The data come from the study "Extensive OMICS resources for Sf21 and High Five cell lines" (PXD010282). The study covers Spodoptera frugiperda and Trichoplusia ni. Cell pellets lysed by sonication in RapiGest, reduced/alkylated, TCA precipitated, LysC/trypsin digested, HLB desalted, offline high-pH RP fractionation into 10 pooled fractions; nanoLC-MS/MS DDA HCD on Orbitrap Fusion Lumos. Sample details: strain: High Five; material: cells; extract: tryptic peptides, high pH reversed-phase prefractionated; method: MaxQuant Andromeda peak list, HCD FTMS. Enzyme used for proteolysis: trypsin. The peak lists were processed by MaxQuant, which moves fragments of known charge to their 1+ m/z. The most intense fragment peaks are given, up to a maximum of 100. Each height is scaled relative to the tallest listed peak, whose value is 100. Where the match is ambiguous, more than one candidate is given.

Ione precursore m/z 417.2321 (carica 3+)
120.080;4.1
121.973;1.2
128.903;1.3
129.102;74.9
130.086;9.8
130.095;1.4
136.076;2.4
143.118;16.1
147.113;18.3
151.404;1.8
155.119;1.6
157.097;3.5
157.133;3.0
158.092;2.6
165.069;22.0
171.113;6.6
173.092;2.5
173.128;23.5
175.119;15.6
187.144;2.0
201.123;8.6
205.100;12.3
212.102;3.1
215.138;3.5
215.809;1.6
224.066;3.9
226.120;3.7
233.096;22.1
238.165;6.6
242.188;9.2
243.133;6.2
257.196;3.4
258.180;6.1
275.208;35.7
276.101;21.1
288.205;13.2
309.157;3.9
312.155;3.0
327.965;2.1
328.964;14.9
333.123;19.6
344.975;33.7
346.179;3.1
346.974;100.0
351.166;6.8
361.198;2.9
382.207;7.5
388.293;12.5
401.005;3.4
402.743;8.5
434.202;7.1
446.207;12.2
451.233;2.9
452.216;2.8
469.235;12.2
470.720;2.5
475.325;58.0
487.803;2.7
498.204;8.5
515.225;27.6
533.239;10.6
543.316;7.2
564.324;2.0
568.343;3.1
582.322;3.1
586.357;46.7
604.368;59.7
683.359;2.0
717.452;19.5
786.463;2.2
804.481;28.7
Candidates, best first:
1) M(+15.99)QGLSIESLKK: possible
2) M(+15.99)QGLSLESLKK: possible
These differ only by I and L, which have the same mass.
Measured neutral mass: 1248.674 Da
Ion assignments for the first candidate:
mz,ion
147.113,y1 +K
275.208,y2 +K
388.293,y3 +L
475.325,y4 +S
238.165,y4++
604.368,y5 +E
717.452,y6 +I
804.481,y7 +S
402.743,y7++
487.803,y9++ +GL
276.101,b2 +M(+15.99)Q
333.123,b3 +G
446.207,b4 +L
533.239,b5 +S
129.102,y1-H2O
130.086,y1-NH3
257.196,y2-H2O
258.180,y2-NH3
586.357,y5-H2O
543.316,y10-NH3++
212.102,b2-CH4SO
382.207,b4-CH4SO
515.225,b5-H2O
582.322,b6-CH4SO
143.118,internal GL-CO
171.113,internal GL
173.128,internal LS-CO
201.123,internal LS
215.138,internal IE-CO
242.188,internal LK
243.133,internal IE